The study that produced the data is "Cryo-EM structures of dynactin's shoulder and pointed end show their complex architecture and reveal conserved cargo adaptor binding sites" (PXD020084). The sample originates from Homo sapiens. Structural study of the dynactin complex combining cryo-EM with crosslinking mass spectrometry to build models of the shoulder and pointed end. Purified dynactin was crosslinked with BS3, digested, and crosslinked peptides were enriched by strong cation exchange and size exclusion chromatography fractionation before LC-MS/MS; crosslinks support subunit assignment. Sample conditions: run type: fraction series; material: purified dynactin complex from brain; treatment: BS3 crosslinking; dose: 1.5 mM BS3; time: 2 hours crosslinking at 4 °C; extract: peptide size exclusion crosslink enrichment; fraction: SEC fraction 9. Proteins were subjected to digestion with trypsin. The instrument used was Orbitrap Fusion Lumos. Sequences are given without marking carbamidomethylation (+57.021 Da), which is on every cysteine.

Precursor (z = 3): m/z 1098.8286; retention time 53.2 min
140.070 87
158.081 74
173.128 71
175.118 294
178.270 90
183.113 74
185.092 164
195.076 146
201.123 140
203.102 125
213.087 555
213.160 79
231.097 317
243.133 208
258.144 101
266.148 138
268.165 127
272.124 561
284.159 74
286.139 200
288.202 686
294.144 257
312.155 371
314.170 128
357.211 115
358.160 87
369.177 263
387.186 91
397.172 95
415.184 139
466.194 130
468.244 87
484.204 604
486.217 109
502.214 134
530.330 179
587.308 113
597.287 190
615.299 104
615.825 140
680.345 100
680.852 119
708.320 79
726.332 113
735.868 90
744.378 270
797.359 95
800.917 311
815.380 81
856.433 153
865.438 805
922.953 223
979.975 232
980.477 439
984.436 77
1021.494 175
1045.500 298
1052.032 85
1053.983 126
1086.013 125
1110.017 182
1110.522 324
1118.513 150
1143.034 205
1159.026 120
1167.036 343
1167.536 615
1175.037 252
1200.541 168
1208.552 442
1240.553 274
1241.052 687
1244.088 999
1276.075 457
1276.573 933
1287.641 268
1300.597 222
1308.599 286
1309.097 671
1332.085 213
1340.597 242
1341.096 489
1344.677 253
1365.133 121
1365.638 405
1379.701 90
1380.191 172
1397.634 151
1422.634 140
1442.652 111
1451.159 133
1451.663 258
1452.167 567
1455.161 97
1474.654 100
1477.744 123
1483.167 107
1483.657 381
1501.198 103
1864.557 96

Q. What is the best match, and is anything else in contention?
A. ETVGDLEAM[+15.9949]NEMNDELQENARETELELR, probability 98%

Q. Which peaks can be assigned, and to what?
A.
m/z 175.118: y1
m/z 203.102: a2
m/z 213.087: b2-H2O
m/z 231.097: b2
m/z 258.144: int(TVG)
m/z 272.124: int(VGD)
m/z 286.139: int(GDL)
m/z 288.202: y2
m/z 312.155: b3-H2O
m/z 314.170: int(LEA)
m/z 358.160: int(DLE)
m/z 369.177: b4-H2O
m/z 387.186: b4
m/z 415.184: int(GDLE)
m/z 484.204: b5-H2O
m/z 486.217: int(DELQ)
m/z 502.214: b5
m/z 530.330: y4
m/z 587.308: a6
m/z 597.287: b6-H2O
m/z 615.299: b6
m/z 615.825: y10^2
m/z 680.345: y11^2
m/z 680.852: y11^2+i
m/z 726.332: b7-H2O
m/z 735.868: y12-NH3^2
m/z 744.378: y12^2
m/z 800.917: y13^2
m/z 815.380: b8
m/z 856.433: y14-H2O^2
m/z 865.438: y14^2
m/z 922.953: y15^2
m/z 979.975: y16^2
m/z 980.477: y16^2+i
m/z 1045.500: y17^2
m/z 1110.017: y18^2
m/z 1110.522: y18^2+i
m/z 1167.036: y19^2
m/z 1167.536: y19^2+i
m/z 1208.552: y20-CH4SO^2
m/z 1240.553: y20^2
m/z 1241.052: y20^2+i
m/z 1276.075: y21^2
m/z 1276.573: y21^2+i
m/z 1308.599: y22-CH4SO^2
m/z 1309.097: y22-CH4SO^2+i
m/z 1332.085: y22-NH3^2
m/z 1340.597: y22^2
m/z 1341.096: y22^2+i
m/z 1451.159: y25-CH4SO^2
m/z 1451.663: y25-CH4SO^2+i
m/z 1452.167: y25-CH4SO^2+2i
m/z 1474.654: y25-NH3^2
m/z 1483.167: y25^2

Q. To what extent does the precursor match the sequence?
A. Computed m/z 1098.8294, giving -0.7 ppm error.

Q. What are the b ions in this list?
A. b2, b4, b5, b6 and b8.